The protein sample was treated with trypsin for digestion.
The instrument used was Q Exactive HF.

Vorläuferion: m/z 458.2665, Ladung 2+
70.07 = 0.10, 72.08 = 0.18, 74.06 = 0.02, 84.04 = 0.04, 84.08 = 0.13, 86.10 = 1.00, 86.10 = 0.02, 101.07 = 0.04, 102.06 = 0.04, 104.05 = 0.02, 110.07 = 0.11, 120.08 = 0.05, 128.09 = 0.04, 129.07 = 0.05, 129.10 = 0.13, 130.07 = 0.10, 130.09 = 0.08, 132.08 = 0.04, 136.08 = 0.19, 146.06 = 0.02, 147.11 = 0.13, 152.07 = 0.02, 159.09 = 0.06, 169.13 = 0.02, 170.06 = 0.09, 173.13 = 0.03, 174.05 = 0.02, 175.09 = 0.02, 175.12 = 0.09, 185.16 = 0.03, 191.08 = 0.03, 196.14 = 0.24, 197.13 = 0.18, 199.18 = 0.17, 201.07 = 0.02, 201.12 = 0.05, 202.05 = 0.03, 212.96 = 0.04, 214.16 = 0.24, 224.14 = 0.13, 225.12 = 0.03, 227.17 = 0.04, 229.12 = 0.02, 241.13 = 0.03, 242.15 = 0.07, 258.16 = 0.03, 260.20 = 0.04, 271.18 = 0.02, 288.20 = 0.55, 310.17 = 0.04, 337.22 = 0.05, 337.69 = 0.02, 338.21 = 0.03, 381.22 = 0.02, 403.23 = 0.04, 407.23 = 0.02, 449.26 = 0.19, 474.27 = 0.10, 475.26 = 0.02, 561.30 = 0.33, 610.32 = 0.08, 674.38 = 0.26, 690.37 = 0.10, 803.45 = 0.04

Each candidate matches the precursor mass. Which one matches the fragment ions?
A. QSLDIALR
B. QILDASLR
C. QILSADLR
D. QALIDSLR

C. Ion types: b and y; matched: 2 for A, 6 for B, 8 for C and 2 for D.

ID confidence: 0.99
Fragment ions: immonium Q-NH3 = 84.04, immonium L/I = 86.10, a(1) = 101.07, LS-CO internal = 173.13, y(1) = 175.12, IL-CO internal = 199.18, LS internal = 201.12, a(2) = 214.16, b(2)-H2O = 224.14, b(2)-NH3 = 225.12, IL internal = 227.17, DL internal = 229.12, b(2) = 242.15, y(2)-NH3 = 271.18, y(2) = 288.20, b(3)-H2O = 337.22, y(6)^2 = 337.69, b(3)-NH3 = 338.21, y(3) = 403.23, precursor-H2O^2 = 449.26, y(4) = 474.27, y(5) = 561.30, b(6)-H2O = 610.32, y(6) = 674.38